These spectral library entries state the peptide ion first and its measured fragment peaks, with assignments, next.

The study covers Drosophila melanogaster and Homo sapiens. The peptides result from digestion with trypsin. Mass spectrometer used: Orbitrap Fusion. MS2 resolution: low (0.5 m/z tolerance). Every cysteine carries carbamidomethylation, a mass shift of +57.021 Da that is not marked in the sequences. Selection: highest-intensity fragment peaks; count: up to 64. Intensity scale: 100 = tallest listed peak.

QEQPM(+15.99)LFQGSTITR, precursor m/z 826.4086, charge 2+
129.18 37
141.01 13
147.11 14
175.07 18 y1
187.06 29
199.15 18
200.17 15
213.11 12
230.10 17 a2
240.00 16 b2-H2O
241.12 16
245.08 27
246.11 13
258.06 41 b2
276.04 21 y2
331.13 18
354.12 15
356.12 12
358.16 16 a3
368.11 46 b3-H2O
369.05 28
386.12 36 b3
423.13 14
439.86 14
442.19 13
469.01 13
490.21 13 y4
524.12 12
552.22 28
602.13 20 a5
602.88 14
606.16 14
613.14 18 b5-NH3
633.68 88 y11²⁺
634.29 88 y6
635.33 22 y6 iso1
656.82 29
658.16 12
676.36 24
684.17 12
688.95 38
697.82 14 y12²⁺
719.82 15
745.35 13
746.32 13
751.16 12
754.74 14
762.28 43 y7
776.48 12
785.51 35
793.68 21
808.97 14
817.43 100 prec-H2O²⁺
818.35 17
909.36 54 y8
910.31 23 y8 iso1
1022.42 26 y9
1047.57 12
1101.48 27
1169.42 12 y10
1202.51 64
1203.50 18
1266.50 28 y11
1267.53 15 y11 iso1
Assignment confidence: almost certain, 99%

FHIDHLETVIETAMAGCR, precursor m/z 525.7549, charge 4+
120.04 21 F immonium
129.07 14
136.02 19
147.01 12
171.02 15
173.06 14
175.06 35 y1
201.15 28
213.09 19
233.08 10
237.07 39
249.13 10
283.03 11
284.98 12 b2
298.08 15
311.94 11
318.12 16
325.90 16
369.81 18
377.65 12
392.09 60 y3
393.02 13 y3 iso1
435.04 11
437.98 20
446.34 20
446.98 10
463.08 100 y4
464.08 32 y4 iso1
470.07 10
475.24 11
487.40 11
488.29 51
491.85 18
496.31 12
497.30 72 b8²⁺
498.47 10
504.34 10
532.42 23
533.38 21
537.79 50 b9-H2O²⁺
546.85 94 b9²⁺
573.31 31
594.13 87 y5
595.07 31 y5 iso1
603.22 33 b10²⁺
617.20 15
646.79 32
665.21 21 y6
667.35 22
668.25 12
696.43 10
703.33 12
709.46 20 b12-H2O²⁺
731.91 38
751.23 9
816.48 11
869.33 19
915.62 10
937.37 13
982.46 16
993.43 13 b8
1074.34 13
1092.39 33 b9
1093.47 15 b9 iso1
Assignment confidence: almost certain, 99%

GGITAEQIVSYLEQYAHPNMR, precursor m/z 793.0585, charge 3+
136.08 12 Y immonium
145.07 9
173.08 12
175.09 10 y1
185.10 8
201.13 8
214.21 8
215.19 11
228.15 16 b3
240.13 7
242.14 8
258.07 15
269.11 9
287.11 9
302.11 9
311.14 16 b4-H2O
329.17 40 b4
330.16 8
337.11 8
353.17 9
354.24 8
371.17 12
372.18 13 a5
382.17 12 b5-H2O
400.19 12 b5
430.15 11
442.13 9
470.16 7
500.20 10
511.20 9 b6-H2O
517.19 100 y4
518.21 26 y4 iso1
529.20 9 b6
543.18 9
573.35 10 y9²⁺
629.60 9 y10²⁺
630.39 9
654.19 44 y5
655.19 21 y5 iso1
657.28 8 b7
711.44 20 y11²⁺
725.27 32 y6
726.25 12 y6 iso1
754.92 43 y12²⁺
755.88 10
804.19 24
804.82 45 y13²⁺
805.96 8
861.07 33 y14²⁺
888.29 22 y7
889.31 16
916.51 21
925.19 31 y15²⁺
980.65 8
989.58 32 y16²⁺
990.42 15
1016.35 25 y8
1017.31 11 y8 iso1
1025.10 31 y17²⁺
1025.97 11
1067.10 7
1075.65 31 y18²⁺
1145.39 20 y9
1146.38 13 y9 iso1
Assignment confidence: almost certain, 99%